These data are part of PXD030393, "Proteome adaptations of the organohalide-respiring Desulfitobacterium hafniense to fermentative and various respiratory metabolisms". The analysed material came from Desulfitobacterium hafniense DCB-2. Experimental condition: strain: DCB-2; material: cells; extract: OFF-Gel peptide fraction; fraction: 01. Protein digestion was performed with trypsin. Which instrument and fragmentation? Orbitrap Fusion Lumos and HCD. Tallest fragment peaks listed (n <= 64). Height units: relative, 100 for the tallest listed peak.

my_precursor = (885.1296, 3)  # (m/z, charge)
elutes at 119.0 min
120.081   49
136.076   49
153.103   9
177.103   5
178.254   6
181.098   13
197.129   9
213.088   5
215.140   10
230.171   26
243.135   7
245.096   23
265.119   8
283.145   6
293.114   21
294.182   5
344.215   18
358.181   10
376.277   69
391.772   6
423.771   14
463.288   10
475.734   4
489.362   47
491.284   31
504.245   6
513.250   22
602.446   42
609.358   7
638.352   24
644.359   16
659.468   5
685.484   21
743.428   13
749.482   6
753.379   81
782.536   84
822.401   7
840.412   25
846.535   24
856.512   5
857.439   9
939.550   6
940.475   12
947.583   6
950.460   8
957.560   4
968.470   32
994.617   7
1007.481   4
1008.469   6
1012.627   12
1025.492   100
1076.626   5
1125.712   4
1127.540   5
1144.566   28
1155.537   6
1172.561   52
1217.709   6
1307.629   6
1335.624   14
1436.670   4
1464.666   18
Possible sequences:
- [+229.1629]-NFFDSQGFYEIETPM[+15.9949]LIK[+229.1629]: very high, 99%
PTMs: a TMT 6/10/11-plex tag on the N-terminus, oxidation on M15 and a TMT 6/10/11-plex tag on K18
Elemental formula: C118[13C]8H187N23[15N]2O35S
Precursor mass error: +4.5 ppm
Share of listed intensity explained: 86%
Backbone bonds with an ion: 17 of 17
Precursor neutral mass: 2652.367 Da
Annotated peaks:
F immonium: 120.08
Y immonium: 136.08
internal-EI-CO: 215.14
whole tag: 230.17
internal-EI: 243.14
internal-PM[+15.9949]: 245.10
internal-YE-CO: 265.12
internal-YE: 293.11
b1: 344.22
internal-PM[+15.9949]L: 358.18
y1: 376.28
y5-CH4SO++: 391.77
y5++: 423.77
a2: 463.29
y2: 489.36
b2: 491.28
y3: 602.45
b3: 638.35
y4-CH4SO: 685.48
y4: 749.48
b4: 753.38
y5-CH4SO: 782.54
b5-H2O: 822.40
b5: 840.41
y5: 846.54
a6: 940.48
y6: 947.58
b6-H2O: 950.46
b6: 968.47
b7-H2O: 1007.48
b7-NH3: 1008.47
y7-CH4SO: 1012.63
b7: 1025.49
y7: 1076.63
y8-CH4SO: 1125.71
a8: 1144.57
b8-NH3: 1155.54
b8: 1172.56
a9: 1307.63
b9: 1335.62
a10: 1436.67
b10: 1464.67